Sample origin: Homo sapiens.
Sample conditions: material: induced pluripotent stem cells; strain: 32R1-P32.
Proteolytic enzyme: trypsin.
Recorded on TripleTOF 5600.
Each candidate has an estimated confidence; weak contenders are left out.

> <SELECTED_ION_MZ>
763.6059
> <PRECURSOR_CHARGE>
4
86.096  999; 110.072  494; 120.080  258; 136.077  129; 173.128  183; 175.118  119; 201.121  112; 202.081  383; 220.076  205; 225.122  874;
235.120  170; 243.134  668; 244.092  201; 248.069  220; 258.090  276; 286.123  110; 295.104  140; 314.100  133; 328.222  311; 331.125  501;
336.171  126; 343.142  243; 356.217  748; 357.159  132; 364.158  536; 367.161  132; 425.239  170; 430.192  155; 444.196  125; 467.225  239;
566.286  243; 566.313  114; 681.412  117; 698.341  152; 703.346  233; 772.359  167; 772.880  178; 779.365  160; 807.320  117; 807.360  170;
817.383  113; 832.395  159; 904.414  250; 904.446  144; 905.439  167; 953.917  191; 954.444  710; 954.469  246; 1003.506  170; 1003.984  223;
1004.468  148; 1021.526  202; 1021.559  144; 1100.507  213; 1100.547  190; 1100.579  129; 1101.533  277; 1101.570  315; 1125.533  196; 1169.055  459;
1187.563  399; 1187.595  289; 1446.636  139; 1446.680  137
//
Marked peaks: 86.096 (immonium L/I) | 110.072 (immonium H) | 136.077 (immonium Y) | 173.128 (internal-SI-28) | 175.118 (y1) | 201.121 (internal-SI) | 202.081 (internal-SN) | 220.076 (internal-C[Carbamidomethyl]S-28) | 225.122 (b2-18) | 235.120 (y5(3+)) | 243.134 (b2) | 244.092 (internal-NE) | 248.069 (internal-C[Carbamidomethyl]S) | 258.090 (internal-PC[Carbamidomethyl]) | 328.222 (a3) | 331.125 (internal-SNE) | 356.217 (b3) | 357.159 (internal-PC[Carbamidomethyl]V) | 364.158 (internal-PEH) | 430.192 (internal-SNEV) | 444.196 (y7-17(2+)) | 467.225 (y3) | 566.286 (y4) | 698.341 (b6-18) | 703.346 (y5) | 772.359 (y13(2+)) | 779.365 (y20(3+)) | 817.383 (y6) | 832.395 (y14-17(2+)) | 904.414 (y7) | 1003.506 (y8) | 1100.547 (y9) | 1187.595 (y10) | 1446.680 (y12)
Sequences that fit:
  [Acetyl]-SLIC[Carbamidomethyl]SISNEVPEHPC[Carbamidomethyl]VSPVSNHVYER, very strong
Modified residues: acetylation on the N-terminus, carbamidomethylation on C4 and carbamidomethylation on C15; Calculated mass: 3050.4226 Da; Precursor error: -9.2 ppm; Intensity explained: 61%; Bond coverage: 14 of 25; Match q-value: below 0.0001